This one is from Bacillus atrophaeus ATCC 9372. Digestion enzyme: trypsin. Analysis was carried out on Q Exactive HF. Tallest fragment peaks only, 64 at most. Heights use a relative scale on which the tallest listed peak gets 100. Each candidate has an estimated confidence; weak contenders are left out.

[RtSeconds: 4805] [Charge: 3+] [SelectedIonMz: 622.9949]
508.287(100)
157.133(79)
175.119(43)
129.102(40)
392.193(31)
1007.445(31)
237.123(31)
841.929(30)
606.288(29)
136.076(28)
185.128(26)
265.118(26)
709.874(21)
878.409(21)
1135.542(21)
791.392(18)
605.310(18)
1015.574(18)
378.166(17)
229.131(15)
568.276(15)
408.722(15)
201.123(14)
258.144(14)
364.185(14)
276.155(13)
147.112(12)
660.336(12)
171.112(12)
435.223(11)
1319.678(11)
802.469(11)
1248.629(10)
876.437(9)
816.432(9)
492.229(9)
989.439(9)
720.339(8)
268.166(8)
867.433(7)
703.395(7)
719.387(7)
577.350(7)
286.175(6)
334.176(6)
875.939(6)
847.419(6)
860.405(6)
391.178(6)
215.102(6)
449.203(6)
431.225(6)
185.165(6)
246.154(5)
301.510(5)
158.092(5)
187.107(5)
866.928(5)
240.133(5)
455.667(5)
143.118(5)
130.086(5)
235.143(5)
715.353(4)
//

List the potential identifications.
AITYVALKESADLTDEK
Match confidence: firm

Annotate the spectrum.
{"y1-H2O": 129.102, "y1-NH3": 130.086, "Imm-Y": 136.076, "int. VA-CO": 143.118, "y1": 147.112, "a2": 157.133, "int. VA": 171.112, "b2": 185.128, "int. TY-CO": 237.123, "y2-H2O": 258.144, "int. TY": 265.118, "b3-H2O": 268.166, "y2": 276.155, "b3": 286.175, "int. YVA": 334.176, "int. TYV": 364.185, "y3": 391.178, "b4-H2O": 431.225, "int. TYVA": 435.223, "y4": 492.229, "y10++": 568.276, "y5": 605.310, "y12++": 660.336, "y13++": 709.874, "y6": 720.339, "y15++": 841.929, "y8-H2O": 860.405, "y8": 878.409, "y9-H2O": 989.439, "y9": 1007.445, "y10": 1135.542, "y11": 1248.629, "y12": 1319.678}

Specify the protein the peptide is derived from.
Cytidylate kinase (cmk, A0ABM5LY80), residues 41 to 57.

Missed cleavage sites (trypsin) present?
1 left uncut: after K8.

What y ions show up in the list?
y1, y2, y3, y4, y5, y6, y8, y9, y10, y11, y12, y13 and y15.

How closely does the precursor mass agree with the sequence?
With a calculated m/z of 622.9947, the error comes to +0.3 ppm.